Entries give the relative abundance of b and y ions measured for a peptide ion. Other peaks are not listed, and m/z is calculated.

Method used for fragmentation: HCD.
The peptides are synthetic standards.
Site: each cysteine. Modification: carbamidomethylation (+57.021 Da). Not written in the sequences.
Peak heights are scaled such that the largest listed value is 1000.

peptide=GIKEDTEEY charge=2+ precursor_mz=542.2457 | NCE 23
171.113: 80 = b2
182.081: 1000 = y1
299.208: 20 = b3
311.124: 130 = y2
387.187: 50 = b7 2+
428.250: 20 = b4
440.166: 20 = y3
451.709: 130 = b8 2+
541.214: 10 = y4
543.277: 40 = b5
644.325: 40 = b6
773.368: 190 = b7
785.284: 10 = y6
902.410: 360 = b8
913.379: 110 = y7

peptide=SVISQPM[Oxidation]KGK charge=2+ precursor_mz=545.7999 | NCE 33
147.113: 210 = y1
187.108: 780 = b2
204.134: 100 = y2
300.192: 170 = b3
332.229: 140 = y3
387.224: 60 = b4
396.208: 110 = y7 2+
452.750: 320 = y8 2+
479.265: 40 = y4
502.284: 30 = y9 2+
515.282: 20 = b5
576.317: 1000 = y5
704.376: 70 = y6
791.408: 740 = y7
887.466: 30 = b8
904.492: 410 = y8

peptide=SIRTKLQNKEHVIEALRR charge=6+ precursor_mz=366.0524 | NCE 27
175.119: 180 = y1
201.123: 20 = b2
253.161: 40 = y6 3+
258.174: 160 = y4 2+
286.184: 40 = y7 3+
322.696: 460 = y5 2+
331.220: 10 = y2
331.870: 100 = y8 3+
350.229: 40 = b6 2+
357.224: 50 = b3
374.884: 30 = y9 3+
379.238: 1000 = y6 2+
414.259: 20 = b7 2+
417.582: 80 = y10 3+
428.772: 450 = y7 2+
445.921: 420 = b11 3+
455.597: 60 = y11 3+
478.944: 80 = b12 3+
497.301: 140 = y8 2+
535.978: 40 = y13 3+
561.823: 80 = y9 2+
586.367: 50 = b5
625.870: 30 = y10 2+
644.384: 30 = y5
668.378: 40 = b11 2+
682.891: 20 = y11 2+
699.451: 20 = b6

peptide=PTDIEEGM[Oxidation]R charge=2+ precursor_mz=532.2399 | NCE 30
175.119: 140 = y1
199.108: 580 = b2
314.135: 730 = b3
322.154: 20 = y2
375.676: 30 = y6 2+
379.176: 230 = y3
427.219: 200 = b4
483.713: 40 = y8 2+
508.218: 320 = y4
556.261: 100 = b5
637.261: 690 = y5
685.304: 30 = b6
750.345: 380 = y6
865.372: 1000 = y7
966.420: 840 = y8

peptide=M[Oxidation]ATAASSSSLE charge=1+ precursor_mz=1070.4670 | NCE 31
219.080: 880 = b2
320.127: 460 = b3
348.177: 160 = y3
391.165: 730 = b4
462.202: 1000 = b5
549.234: 350 = b6
609.273: 210 = y6
636.266: 240 = b7
680.310: 240 = y7

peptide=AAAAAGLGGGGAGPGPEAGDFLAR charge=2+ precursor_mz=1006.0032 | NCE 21
143.081: 20 = b2
175.119: 330 = y1
214.119: 110 = b3
246.156: 340 = y2
285.156: 250 = b4
356.193: 280 = b5
359.240: 150 = y3
413.214: 320 = b6
506.309: 200 = y4
526.298: 780 = b7
583.320: 330 = b8
621.336: 90 = y5
640.341: 210 = b9
678.357: 350 = y6
697.363: 220 = b10
714.847: 20 = y16 2+
743.358: 80 = y17 2+
749.394: 220 = y7
754.384: 260 = b11
799.900: 140 = y18 2+
825.421: 900 = b12
828.410: 470 = y19 2+
863.929: 330 = y20 2+
878.437: 20 = y8
882.443: 620 = b13
899.448: 270 = y21 2+
934.966: 190 = y22 2+
975.489: 210 = y9
979.496: 30 = b14
1032.511: 70 = y10
1036.517: 110 = b15
1129.564: 780 = y11
1186.585: 1000 = y12
1257.622: 170 = y13
1262.612: 70 = b17
1314.644: 210 = y14
1333.650: 120 = b18
1371.665: 200 = y15
1390.671: 20 = b19
1428.687: 310 = y16
1485.708: 700 = y17
1505.698: 50 = b20
1598.792: 70 = y18
1652.766: 30 = b21
1655.814: 180 = y19
1726.851: 60 = y20
1765.850: 50 = b22
1836.887: 60 = b23

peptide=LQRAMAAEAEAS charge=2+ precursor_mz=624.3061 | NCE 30
106.050: 170 = y1
177.087: 430 = y2
242.150: 60 = b2
306.130: 50 = y3
371.705: 90 = b7 2+
377.167: 20 = y4
436.226: 750 = b8 2+
469.288: 60 = b4
471.745: 660 = b9 2+
536.266: 230 = b10 2+
571.785: 20 = b11 2+
600.329: 170 = b5
671.366: 270 = b6
742.403: 490 = b7
871.445: 1000 = b8
942.483: 740 = b9
1006.462: 40 = y10
1071.525: 720 = b10
1142.562: 30 = b11